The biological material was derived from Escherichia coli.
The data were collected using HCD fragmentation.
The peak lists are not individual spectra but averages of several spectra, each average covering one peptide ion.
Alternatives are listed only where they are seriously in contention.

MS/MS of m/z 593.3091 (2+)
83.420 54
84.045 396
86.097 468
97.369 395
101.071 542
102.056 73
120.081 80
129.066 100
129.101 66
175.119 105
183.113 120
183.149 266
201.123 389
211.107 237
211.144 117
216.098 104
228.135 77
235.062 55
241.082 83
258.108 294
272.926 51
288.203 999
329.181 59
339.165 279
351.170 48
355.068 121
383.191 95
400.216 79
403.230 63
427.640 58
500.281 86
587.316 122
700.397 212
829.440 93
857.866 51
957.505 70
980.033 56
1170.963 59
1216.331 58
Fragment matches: 175.119 y1, 288.203 y2, 403.230 y3, 500.281 y4, 587.316 y5, 700.397 y6, 829.440 y7, 957.505 y8, 211.107 b2-H2O, 339.165 b3-H2O, 102.056 a1, 201.123 a2, 329.181 a3, 228.135 internal-VQ, 258.108 internal-QE, 84.045 immonium E-H2O, 86.097 immonium L/I, 101.071 immonium Q
Best hit: EVQEISPN(+0.98)LR
ID confidence: 99%
Modifications: deamidation on N8
Chemical formula: C50H84N14O19
Calculated mass: 1184.6037 Da
Protein match: UPF0325 protein YaeH (yaeH, P62768)
Protein's organism: Escherichia coli